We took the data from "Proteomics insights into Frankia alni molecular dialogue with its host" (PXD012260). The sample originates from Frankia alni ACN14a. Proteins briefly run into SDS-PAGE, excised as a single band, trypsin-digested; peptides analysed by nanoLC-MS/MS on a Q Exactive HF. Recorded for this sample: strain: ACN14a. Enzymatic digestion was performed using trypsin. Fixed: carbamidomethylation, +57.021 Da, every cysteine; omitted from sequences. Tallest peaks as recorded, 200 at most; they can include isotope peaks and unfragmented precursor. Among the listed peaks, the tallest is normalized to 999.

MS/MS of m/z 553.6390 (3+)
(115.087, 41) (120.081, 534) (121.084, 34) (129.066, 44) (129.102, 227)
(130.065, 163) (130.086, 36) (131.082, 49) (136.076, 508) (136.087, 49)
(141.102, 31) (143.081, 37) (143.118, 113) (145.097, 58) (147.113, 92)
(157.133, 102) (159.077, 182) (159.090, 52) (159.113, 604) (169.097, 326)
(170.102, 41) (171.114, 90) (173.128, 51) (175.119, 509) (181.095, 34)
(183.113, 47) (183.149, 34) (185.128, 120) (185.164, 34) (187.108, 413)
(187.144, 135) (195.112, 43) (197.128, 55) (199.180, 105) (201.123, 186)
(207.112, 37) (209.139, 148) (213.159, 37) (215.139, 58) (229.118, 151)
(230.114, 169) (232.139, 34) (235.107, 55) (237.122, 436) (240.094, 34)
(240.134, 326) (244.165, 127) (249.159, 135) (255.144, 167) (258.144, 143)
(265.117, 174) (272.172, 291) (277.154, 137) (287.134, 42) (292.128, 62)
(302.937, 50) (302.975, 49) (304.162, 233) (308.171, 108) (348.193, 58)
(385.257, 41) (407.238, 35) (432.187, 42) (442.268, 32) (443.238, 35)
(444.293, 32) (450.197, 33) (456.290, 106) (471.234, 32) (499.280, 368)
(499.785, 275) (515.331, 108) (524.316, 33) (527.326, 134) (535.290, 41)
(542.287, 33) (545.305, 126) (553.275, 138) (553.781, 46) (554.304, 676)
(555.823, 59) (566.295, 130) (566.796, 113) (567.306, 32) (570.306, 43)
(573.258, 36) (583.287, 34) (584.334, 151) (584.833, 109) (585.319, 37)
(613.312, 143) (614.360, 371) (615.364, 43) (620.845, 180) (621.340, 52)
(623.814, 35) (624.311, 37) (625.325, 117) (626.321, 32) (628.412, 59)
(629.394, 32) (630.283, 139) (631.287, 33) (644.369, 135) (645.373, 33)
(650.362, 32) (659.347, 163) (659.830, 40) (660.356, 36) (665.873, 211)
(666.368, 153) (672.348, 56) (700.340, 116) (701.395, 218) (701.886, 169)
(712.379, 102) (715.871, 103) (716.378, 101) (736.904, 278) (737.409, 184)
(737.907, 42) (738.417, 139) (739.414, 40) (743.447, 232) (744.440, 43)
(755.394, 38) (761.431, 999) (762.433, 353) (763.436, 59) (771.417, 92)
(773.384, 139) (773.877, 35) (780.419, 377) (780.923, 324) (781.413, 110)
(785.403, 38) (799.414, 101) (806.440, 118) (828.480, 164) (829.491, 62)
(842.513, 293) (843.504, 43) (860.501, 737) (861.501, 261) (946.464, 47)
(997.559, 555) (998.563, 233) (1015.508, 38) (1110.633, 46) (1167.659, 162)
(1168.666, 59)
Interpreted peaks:
175.12 → y1
272.17 → y2
385.26 → y3
456.29 → y4
527.33 → y5
614.36 → y6
761.43 → y7
860.50 → y8
997.56 → y9
499.28 → y9 2+
1110.63 → y10
555.82 → y10 2+
1167.66 → y11
584.33 → y11 2+
665.87 → y12 2+
701.40 → y13 2+
736.90 → y14 2+
780.42 → y15 2+
187.11 → b2
258.14 → b3
799.41 → b8
255.14 → y2-NH3
771.42 → y15-H2O 2+
169.10 → b2-H2O
240.13 → b3-H2O
159.11 → a2
115.09 → int(AA-CO)
131.08 → int(SA-CO)
143.08 → int(AA)
143.12 → int(GL-CO)
157.13 → int(AL-CO)
159.08 → int(SA)
171.11 → int(GL)
185.13 → int(AL)
207.11 → int(AY-CO)
230.11 → int(SAA)
235.11 → int(AY)
292.13 → int(AYG)
308.17 → int(GLH)
407.24 → int(GLHV)
471.23 → int(YGLH)
120.08 → F immonium
136.08 → Y immonium
121.08 → F immonium M+1
170.10 → b2-H2O M+1
499.79 → y9 2+ M+1
584.83 → y11 2+ M+1
615.36 → y6 M+1
737.41 → y14 2+ M+1
737.91 → y14 2+ M+2
762.43 → y7 M+1
763.44 → y7 M+2
780.92 → y15 2+ M+1
861.50 → y8 M+1
998.56 → y9 M+1
1168.67 → y11 M+1
Peptide: VSAAYGLHVFSAALPR [99%]
Modified residues: none | Molecular formula: C77H119N21O20 | Precursor error: +0.7 ppm | Explained intensity: 58% | Protein: Metal-dependent amidase/aminoacylase/carboxypeptidase (FRAAL4820, Q0RGC7) | Taxon: Frankia alni | Precursor neutral mass: 1657.895 Da